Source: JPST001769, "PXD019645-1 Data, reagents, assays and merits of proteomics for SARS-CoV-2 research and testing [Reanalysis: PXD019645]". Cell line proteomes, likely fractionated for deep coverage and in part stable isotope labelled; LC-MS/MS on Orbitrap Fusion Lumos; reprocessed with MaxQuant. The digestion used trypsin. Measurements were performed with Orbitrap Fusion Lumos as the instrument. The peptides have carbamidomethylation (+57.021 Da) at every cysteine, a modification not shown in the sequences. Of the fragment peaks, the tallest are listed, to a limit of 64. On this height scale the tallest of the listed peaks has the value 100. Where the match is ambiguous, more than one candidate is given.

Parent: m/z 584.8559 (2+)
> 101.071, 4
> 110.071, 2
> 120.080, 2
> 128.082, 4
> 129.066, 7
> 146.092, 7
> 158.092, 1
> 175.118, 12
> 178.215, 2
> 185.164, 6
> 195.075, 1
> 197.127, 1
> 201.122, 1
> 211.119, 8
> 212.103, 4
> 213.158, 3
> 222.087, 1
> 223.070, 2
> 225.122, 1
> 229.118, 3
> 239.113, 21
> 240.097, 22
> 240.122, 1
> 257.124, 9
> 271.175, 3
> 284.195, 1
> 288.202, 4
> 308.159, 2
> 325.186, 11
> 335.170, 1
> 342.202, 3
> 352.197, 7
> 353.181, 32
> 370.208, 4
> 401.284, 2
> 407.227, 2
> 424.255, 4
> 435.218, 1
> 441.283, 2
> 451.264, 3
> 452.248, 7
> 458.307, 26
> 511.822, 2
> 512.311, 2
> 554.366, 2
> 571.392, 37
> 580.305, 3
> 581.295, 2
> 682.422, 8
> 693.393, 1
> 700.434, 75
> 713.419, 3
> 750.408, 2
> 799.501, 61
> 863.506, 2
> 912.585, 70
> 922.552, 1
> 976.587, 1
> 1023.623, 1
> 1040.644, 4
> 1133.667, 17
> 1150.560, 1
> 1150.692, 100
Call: QQLVELGLLR
Certainty: almost certain, 99%
Formula: C52H93N15O15
Error: -0.3 ppm
Bonds covered: 9 of 9
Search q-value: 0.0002
Stretches of unproven order: none
Fragment annotation:
> 101.071, 4 "a1"
> 110.071, 2 "n/a"
> 120.080, 2 "n/a"
> 128.082, 4 "n/a"
> 129.066, 7 "n/a"
> 146.092, 7 "n/a"
> 158.092, 1 "y1-NH3"
> 175.118, 12 "y1"
> 178.215, 2 "n/a"
> 185.164, 6 "int(LV-CO)"
> 195.075, 1 "n/a"
> 197.127, 1 "n/a"
> 201.122, 1 "int(VE-CO)"
> 211.119, 8 "n/a"
> 212.103, 4 "n/a"
> 213.158, 3 "int(LV)"
> 222.087, 1 "n/a"
> 223.070, 2 "n/a"
> 225.122, 1 "n/a"
> 229.118, 3 "int(VE)"
> 239.113, 21 "b2-H2O"
> 240.097, 22 "b2-NH3"
> 240.122, 1 "n/a"
> 257.124, 9 "b2"
> 271.175, 3 "y2-NH3"
> 284.195, 1 "int(LGL)"
> 288.202, 4 "y2"
> 308.159, 2 "n/a"
> 325.186, 11 "n/a"
> 335.170, 1 "n/a"
> 342.202, 3 "int(LVE)"
> 352.197, 7 "b3-H2O"
> 353.181, 32 "b3-NH3"
> 370.208, 4 "b3"
> 401.284, 2 "y3"
> 407.227, 2 "n/a"
> 424.255, 4 "n/a"
> 435.218, 1 "n/a"
> 441.283, 2 "y4-NH3"
> 451.264, 3 "b4-H2O"
> 452.248, 7 "b4-NH3"
> 458.307, 26 "y4"
> 511.822, 2 "y9-H2O(2+)"
> 512.311, 2 "y9-NH3(2+)"
> 554.366, 2 "y5-NH3"
> 571.392, 37 "y5"
> 580.305, 3 "b5-H2O"
> 581.295, 2 "b5-NH3"
> 682.422, 8 "y6-H2O"
> 693.393, 1 "b6-H2O"
> 700.434, 75 "y6"
> 713.419, 3 "n/a"
> 750.408, 2 "b7-H2O"
> 799.501, 61 "y7"
> 863.506, 2 "n/a"
> 912.585, 70 "y8"
> 922.552, 1 "n/a"
> 976.587, 1 "b9-H2O"
> 1023.623, 1 "y9-NH3"
> 1040.644, 4 "y9"
> 1133.667, 17 "n/a"
> 1150.560, 1 "n/a"
> 1150.692, 100 "n/a"